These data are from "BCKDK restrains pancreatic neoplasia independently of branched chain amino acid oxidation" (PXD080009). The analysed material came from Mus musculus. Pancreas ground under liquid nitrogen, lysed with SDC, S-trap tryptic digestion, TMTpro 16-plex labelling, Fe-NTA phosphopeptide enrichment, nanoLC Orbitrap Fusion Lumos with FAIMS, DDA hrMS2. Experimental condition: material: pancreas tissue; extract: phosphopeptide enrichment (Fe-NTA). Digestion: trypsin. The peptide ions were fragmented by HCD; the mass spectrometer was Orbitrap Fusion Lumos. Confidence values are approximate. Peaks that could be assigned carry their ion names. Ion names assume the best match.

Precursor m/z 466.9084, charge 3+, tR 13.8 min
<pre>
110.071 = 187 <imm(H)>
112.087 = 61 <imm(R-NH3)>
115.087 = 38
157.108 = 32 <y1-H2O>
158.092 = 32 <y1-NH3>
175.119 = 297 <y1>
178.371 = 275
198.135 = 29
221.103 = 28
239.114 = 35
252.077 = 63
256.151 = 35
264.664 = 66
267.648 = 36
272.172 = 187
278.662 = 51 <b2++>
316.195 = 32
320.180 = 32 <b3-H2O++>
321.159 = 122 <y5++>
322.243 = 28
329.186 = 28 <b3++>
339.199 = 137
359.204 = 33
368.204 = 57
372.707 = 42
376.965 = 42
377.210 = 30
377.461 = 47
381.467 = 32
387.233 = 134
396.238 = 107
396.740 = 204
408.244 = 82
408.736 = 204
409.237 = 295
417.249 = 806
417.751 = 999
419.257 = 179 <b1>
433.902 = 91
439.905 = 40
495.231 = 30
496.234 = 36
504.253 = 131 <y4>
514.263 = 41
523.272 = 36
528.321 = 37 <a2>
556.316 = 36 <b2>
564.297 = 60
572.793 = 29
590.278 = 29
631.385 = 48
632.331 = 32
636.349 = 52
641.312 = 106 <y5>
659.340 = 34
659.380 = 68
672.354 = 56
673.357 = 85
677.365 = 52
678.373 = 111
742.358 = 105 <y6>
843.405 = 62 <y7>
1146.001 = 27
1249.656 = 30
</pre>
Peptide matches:
- [TMTpro]-NHTTHNQSR, very strong
PTMs: a TMTpro tag on the N-terminus
Bond coverage: 6 of 8
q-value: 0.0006